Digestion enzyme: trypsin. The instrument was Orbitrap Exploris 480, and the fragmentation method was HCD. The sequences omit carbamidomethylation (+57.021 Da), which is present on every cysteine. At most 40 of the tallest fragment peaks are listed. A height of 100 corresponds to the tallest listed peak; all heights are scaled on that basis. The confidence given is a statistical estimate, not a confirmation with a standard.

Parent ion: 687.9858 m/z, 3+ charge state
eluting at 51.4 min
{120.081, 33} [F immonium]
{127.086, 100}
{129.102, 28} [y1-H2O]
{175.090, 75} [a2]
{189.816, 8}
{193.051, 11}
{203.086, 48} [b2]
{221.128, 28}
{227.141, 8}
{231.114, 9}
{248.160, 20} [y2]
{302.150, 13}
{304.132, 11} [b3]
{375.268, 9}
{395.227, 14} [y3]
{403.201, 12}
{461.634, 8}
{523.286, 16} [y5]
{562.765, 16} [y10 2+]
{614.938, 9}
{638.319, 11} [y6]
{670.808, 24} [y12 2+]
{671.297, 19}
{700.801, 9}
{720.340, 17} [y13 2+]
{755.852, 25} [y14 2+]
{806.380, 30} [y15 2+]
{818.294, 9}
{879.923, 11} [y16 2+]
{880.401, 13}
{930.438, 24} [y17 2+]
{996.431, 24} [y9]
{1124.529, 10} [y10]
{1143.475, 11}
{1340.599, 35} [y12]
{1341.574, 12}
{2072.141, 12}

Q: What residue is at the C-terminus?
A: K, lysine.

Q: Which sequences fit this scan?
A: AMTFTAVSEKDDQDGAFTK - 99%

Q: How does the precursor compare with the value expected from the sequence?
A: Expected m/z 687.9860; deviation -0.2 ppm.